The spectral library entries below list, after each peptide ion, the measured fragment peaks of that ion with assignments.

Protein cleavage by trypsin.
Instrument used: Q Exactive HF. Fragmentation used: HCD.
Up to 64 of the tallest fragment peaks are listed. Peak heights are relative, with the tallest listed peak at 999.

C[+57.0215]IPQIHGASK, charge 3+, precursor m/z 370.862
101.071=26 = immonium Q
102.001=19
110.072=123 = immonium H
115.087=129
116.017=55
129.055=21
129.066=19 = internal GA
129.102=190 = y(1)-H2O
130.086=104 = y(1)-NH3
133.043=215 = a(1)
136.076=51
144.011=37
147.065=16
147.113=121 = y(1)
155.118=129
161.038=214
166.061=21
173.129=16
183.113=27
185.165=18
195.088=36 = internal HG
198.124=88 = internal PQ-CO
200.139=16
201.106=151
216.134=34 = y(2)-H2O
226.119=284 = internal PQ
228.116=41
229.101=165
234.145=106 = y(2)
238.635=31
246.127=999 = a(2)
248.112=28
250.135=16 = y(5)^2+
251.151=27 = internal IH
266.125=32 = internal HGA
267.147=25
274.123=40 = b(2)
279.824=35 = y(8)^3+
283.824=17
285.009=63
288.667=20
302.664=18
305.182=32 = y(3)
308.171=20 = internal IHG
339.203=49 = internal IPQ
353.157=18 = internal HGAS
355.071=43
361.701=41 = y(7)-H2O^2+
362.203=176 = y(4)
379.209=45 = internal QIH
401.713=60
407.203=18
410.228=21 = y(8)-H2O^2+
419.234=233 = y(8)^2+
466.243=18
476.262=17 = internal PQIH
481.255=28 = y(5)-H2O
499.263=136 = y(5)
604.320=29 = internal PQIHGA
612.347=124 = y(6)
691.352=18
722.398=22 = y(7)-H2O
723.381=64 = y(7)-NH3
740.406=80 = y(7)
Reliability: 99%

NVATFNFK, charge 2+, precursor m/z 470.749
104.053=22
120.081=241 = immonium F
127.087=162
129.102=106 = y(1)-H2O
130.086=35 = y(1)-NH3
136.076=30
141.102=222
143.118=64 = internal VA-CO
147.113=113 = y(1)
155.081=23 = internal AT-H2O
156.076=27
169.097=266
171.113=194 = internal VA
173.092=38 = internal AT
173.129=25
183.149=93
186.124=999 = a(2)
197.092=29 = b(2)-NH3
197.128=31
199.108=46
199.181=23
201.123=38
211.144=58
214.119=179 = b(2)
221.128=26 = internal TF-CO
229.118=19
229.155=777
234.123=36 = internal FN-CO
242.150=36
244.165=21
249.123=35 = internal TF
251.102=32
261.098=41
262.119=99 = internal FN
276.169=20 = y(2)-H2O
285.157=29 = b(3)
294.181=142 = y(2)
300.191=66
302.149=45
305.182=37
312.193=20
315.203=37
363.165=40 = internal TFN
391.199=64 = y(3)-NH3
404.250=39
408.224=92 = y(3)
416.193=20
418.718=33
420.781=83
428.285=20
434.203=48 = internal ATFN
517.335=35
538.264=21 = y(4)-NH3
553.278=23
555.291=95 = y(4)
581.267=22
612.373=28
630.418=89
656.343=105 = y(5)
709.365=34 = y(6)-H2O
710.349=20 = y(6)-NH3
727.376=299 = y(6)
743.502=51
836.433=48
Reliability: 99%

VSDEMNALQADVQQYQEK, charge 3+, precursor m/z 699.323
101.071=999 = immonium Q
120.081=232
129.103=262 = y(1)-H2O
130.065=145
130.087=171 = y(1)-NH3
133.061=138
136.076=562 = immonium Y
147.113=380 = y(1)
159.092=317
159.113=210 = a(2)
171.113=173
175.119=179
187.108=463 = b(2)
200.103=157 = internal QA
215.102=182 = internal DV
215.139=186
227.084=196
228.134=258 = internal VQ
240.098=252
240.134=142
242.151=291 = internal LQ
257.124=255 = internal QQ
258.144=201 = y(2)-H2O
276.155=320 = y(2)
288.204=322
292.128=235 = internal QY
297.120=164
299.172=179 = internal NAL
315.130=223 = internal QAD
332.109=138 = internal SDE
340.169=428
374.153=158
386.205=148 = y(3)-H2O
387.189=255 = y(3)-NH3
404.213=306 = y(3)
423.244=302
431.175=143 = b(4)
463.148=136 = internal SDEM
542.246=140
567.275=625 = y(4)
610.291=178 = y(10)-NH3^2+
648.227=251
676.270=199 = b(6)
678.304=282 = y(5)-NH3
695.337=333 = y(5)
702.270=154
729.289=142 = b(7)-H2O
747.295=703 = b(7)
789.350=139
805.384=163 = y(6)-H2O
806.363=348 = y(6)-NH3
816.356=186
823.397=578 = y(6)
860.384=218 = b(8)
922.455=415 = y(7)
987.424=145
989.429=145
1037.489=554 = y(8)
1038.477=211
1108.538=575 = y(9)
1219.559=215 = y(10)-NH3
1236.576=254 = y(10)
1911.038=160
2136.649=136
Reliability: 99%

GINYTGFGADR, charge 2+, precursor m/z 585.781
102.055=205
104.053=95
114.092=205
120.081=518 = immonium F
127.087=217
129.103=180
136.076=296 = immonium Y
143.118=829 = a(2)
147.113=167
159.077=90
171.113=345 = b(2)
171.149=999
173.129=87
175.119=556 = y(1)
177.102=83
183.113=195
185.165=101
199.144=946
199.181=84
201.123=287
203.103=323
205.097=151
226.100=102
227.086=410
229.118=128
230.114=134
231.097=141
246.156=121
250.118=149
254.150=139
260.197=140
278.114=108
285.155=346 = b(3)
334.138=112
339.203=102
340.169=440
351.196=119
374.215=187
418.204=158 = y(4)
423.242=175
432.245=85
442.192=164
489.243=115
533.290=118
576.813=270
602.324=184
622.295=512 = y(6)
701.383=679
703.369=136
713.355=119
714.375=100
723.343=557 = y(7)
772.422=191
809.376=93
831.466=220
859.449=497
886.404=274 = y(8)
930.420=82
940.412=90
972.533=447
983.414=117 = y(9)-NH3
1000.454=264 = y(9)
1001.444=91
1021.483=89
Reliability: 99%

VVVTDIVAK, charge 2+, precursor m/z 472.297
110.072=18
120.081=65
129.102=50 = y(1)-H2O
130.066=75
130.087=46 = y(1)-NH3
132.081=35
136.076=175
143.118=208 = internal VA-CO
147.113=68 = y(1)
159.092=85
159.113=20
170.061=15
171.114=61 = internal VA
171.150=999 = a(2)
173.129=85
175.120=18
175.144=59
183.149=14
185.129=17
187.087=18
193.098=15
199.145=375 = b(2)
201.124=121 = y(2)-NH3
213.160=21 = internal IV
217.082=15 = internal TD
218.150=119 = y(2)
223.145=28
229.119=25 = internal DI
233.165=28
241.155=78
246.124=28
298.139=39 = internal VTD-H2O
300.194=18 = y(3)-NH3
303.175=14
303.206=14
316.151=132 = internal VTD
317.219=124 = y(3)
321.683=18
328.188=29 = internal DIV
330.167=82 = internal TDI
357.252=14
374.242=28
401.242=83
411.224=16
415.220=37 = internal VVTD
429.236=153 = internal VTDI
430.304=59 = y(4)
455.250=15
486.259=21
500.266=31
510.294=14
528.305=63 = y(5)-NH3
545.332=54 = y(5)
546.327=14
553.771=29
562.287=34
599.342=19
642.359=52
646.378=188 = y(6)
663.811=36
672.324=44
727.440=21 = y(7)-H2O
745.447=410 = y(7)
844.514=73 = y(8)
Reliability: 99%

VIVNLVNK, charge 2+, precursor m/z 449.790
100.113=49
113.071=62
114.092=130
116.071=54
120.081=83
129.102=146 = y(1)-H2O
136.076=181
143.118=191
147.113=81 = y(1)
155.082=58
156.077=139
159.113=52
166.086=111
169.134=999
171.113=154
173.129=207
178.122=84
183.112=50
185.165=898 = a(2)
187.108=101
197.129=531
200.086=175
201.123=63
205.134=61
206.118=777
213.160=300 = b(2)
214.119=244
226.192=59
227.085=93
227.176=147
228.080=109
228.134=62
228.159=84
244.129=46 = y(2)-NH3
244.202=77
249.160=61
253.118=205
254.150=68
261.156=260 = y(2)
263.139=263
284.160=137
318.219=61
319.200=83
326.183=356
327.201=258 = internal IVN
340.168=83
360.225=89 = y(3)
361.027=47
390.726=58
393.701=46
426.273=47 = b(4)
432.287=72
440.274=43
456.293=89
473.310=59 = y(4)
526.298=188
587.352=125 = y(5)
623.330=65
625.368=52
626.367=73
686.420=321 = y(6)
726.409=89
727.416=102
799.498=65 = y(7)
Reliability: 99%